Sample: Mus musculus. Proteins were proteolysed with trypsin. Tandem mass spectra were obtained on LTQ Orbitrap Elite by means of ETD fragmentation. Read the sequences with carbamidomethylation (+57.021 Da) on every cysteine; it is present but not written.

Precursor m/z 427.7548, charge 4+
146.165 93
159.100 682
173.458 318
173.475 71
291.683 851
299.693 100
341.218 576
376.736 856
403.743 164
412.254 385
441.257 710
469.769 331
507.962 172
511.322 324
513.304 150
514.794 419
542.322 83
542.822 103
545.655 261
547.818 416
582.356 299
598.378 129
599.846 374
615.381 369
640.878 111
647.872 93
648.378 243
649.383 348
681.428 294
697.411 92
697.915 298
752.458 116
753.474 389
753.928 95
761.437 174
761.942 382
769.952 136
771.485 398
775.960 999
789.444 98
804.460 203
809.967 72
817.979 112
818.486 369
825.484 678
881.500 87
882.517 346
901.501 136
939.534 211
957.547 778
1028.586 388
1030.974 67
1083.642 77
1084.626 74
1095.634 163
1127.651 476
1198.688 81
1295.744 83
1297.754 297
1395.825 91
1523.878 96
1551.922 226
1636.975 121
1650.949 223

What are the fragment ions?
y5 598.38, z1 159.10, z3 412.25, z4 511.32, z5 582.36, z5 2+ 291.68, z6 681.43, z6 2+ 341.22, z7 752.46, z7 2+ 376.74, z8 881.50, z8 2+ 441.26, z9 2+ 469.77, z10 2+ 547.82, z12 2+ 647.87, z13 2+ 697.41, z14 2+ 761.44, z14 3+ 507.96, z15 2+ 817.98, z15 3+ 545.66, c6 615.38, c7 771.49, c9 957.55, c10 1028.59, c10 2+ 514.79, c11 1127.65, c12 1198.69, c12 2+ 599.85, c13 1297.75, c13 2+ 649.38, c15 2+ 775.96, z7+H 753.47, z8+H 882.52, z9+H 939.53, z10+H 1095.63

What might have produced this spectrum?
GLQVSIRGEAVAVRPR (confidence 0.99)

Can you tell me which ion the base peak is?
Peak at m/z 775.960, assigned c15 2+: the first 15 residues (GLQVSIRGEAVAVRP), charge 2+.

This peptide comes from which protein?
VPS10 domain-containing receptor SorCS2 (Sorcs2, Q9EPR5), residues 782 to 797.

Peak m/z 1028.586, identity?
m/z 1028.586 is assigned as c10, that is, the first 10 residues (GLQVSIRGEA), charge 1+.

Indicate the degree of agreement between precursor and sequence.
The deviation from the calculated m/z of 427.7549 is -0.2 ppm.